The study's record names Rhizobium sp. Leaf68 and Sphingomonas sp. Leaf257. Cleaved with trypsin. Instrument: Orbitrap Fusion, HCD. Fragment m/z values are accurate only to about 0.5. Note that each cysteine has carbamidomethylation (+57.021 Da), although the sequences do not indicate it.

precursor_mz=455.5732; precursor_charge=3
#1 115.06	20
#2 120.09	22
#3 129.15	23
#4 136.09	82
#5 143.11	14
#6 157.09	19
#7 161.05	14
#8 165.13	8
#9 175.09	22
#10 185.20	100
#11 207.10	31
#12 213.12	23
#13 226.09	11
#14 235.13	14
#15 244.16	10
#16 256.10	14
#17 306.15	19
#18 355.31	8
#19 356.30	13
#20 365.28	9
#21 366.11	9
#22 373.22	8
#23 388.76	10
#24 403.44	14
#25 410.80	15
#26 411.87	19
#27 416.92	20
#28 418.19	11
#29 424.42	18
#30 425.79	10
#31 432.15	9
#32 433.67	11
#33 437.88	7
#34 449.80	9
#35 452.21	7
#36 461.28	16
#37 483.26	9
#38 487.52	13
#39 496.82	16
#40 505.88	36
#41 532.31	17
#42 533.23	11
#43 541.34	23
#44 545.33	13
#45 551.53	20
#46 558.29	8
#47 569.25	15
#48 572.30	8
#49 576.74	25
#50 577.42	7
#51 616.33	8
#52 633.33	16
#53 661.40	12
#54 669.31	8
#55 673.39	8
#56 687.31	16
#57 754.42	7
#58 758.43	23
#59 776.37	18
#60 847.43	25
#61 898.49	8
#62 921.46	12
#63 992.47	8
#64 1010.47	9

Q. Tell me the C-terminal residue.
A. Alanine [A].

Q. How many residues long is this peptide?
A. A total of 13 residues.

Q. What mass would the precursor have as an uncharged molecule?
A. The value is 1363.698 Da, the product of (m/z − 1.00728) and 3.

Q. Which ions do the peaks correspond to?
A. 136.09 (imm(Y)), 161.05 (y2), 185.20 (a2), 213.12 (b2), 256.10 (a3), 355.31 (b4), 388.76 (y7^2+), 416.92 (b8^2+), 418.19 (y4), 424.42 (y8^2+), 449.80 (precursor-H2O^3+), 505.88 (y9^2+), 541.34 (y10^2+), 576.74 (y11^2+), 633.33 (y12^2+), 661.40 (y6), 776.37 (y7), 847.43 (y8), 992.47 (y9-H2O), 1010.47 (y9)

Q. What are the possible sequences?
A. VLAAYADKDKEAA (almost certain)

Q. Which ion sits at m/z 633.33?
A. You are looking at y12^2+ at m/z 633.33, which corresponds to the last 12 residues (LAAYADKDKEAA), charge 2+.